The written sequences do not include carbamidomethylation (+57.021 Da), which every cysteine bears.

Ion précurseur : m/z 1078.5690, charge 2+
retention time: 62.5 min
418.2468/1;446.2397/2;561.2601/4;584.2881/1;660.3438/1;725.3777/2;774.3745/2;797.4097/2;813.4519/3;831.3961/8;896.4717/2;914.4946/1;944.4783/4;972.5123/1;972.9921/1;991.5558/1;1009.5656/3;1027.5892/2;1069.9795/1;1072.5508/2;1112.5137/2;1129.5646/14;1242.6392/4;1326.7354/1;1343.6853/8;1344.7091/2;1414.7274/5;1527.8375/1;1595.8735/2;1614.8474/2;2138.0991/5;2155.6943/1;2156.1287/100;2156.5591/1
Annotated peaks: 446.2397 = y4+ | 561.2601 = y5+ | 660.3438 = y6+ | 774.3745 = y7+ | 831.3961 = y8+ | 944.4783 = y9+ | 1072.5508 = y10+ | 1129.5646 = y11+ | 1242.6392 = y12+ | 1343.6853 = y13+ | 1414.7274 = y14+ | 1527.8375 = y15+ | 1614.8474 = y16+ | 813.4519 = b8+ | 914.4946 = b9+ | 1027.5892 = b10+ | 1595.8735 = b16+ | 1112.5137 = y11-NH3+ | 725.3777 = b7-NH3+ | 896.4717 = b9-H2O+ | 1009.5656 = b10-H2O+ | 2156.1287 = prec+
Best candidate: LVSQNSLATIGQIGNVDANNK - 0.99
Mass error: +0.1 ppm; Matched intensity: 90%; Backbone bonds with an ion: 13 of 20; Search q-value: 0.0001; Observed mass: 2155.123 Da

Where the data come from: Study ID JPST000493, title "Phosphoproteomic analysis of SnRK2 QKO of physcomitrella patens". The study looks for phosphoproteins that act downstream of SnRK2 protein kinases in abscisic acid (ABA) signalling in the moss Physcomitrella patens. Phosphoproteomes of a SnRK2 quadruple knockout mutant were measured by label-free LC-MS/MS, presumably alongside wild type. Phosphopeptide analysis by LC-MS/MS on a TripleTOF 5600; identification with Mascot and label-free quantification with Skyline. Recorded for this sample: organism: Physcomitrella patens. The proteins had been digested by trypsin. Acquisition instrument: TripleTOF 5600.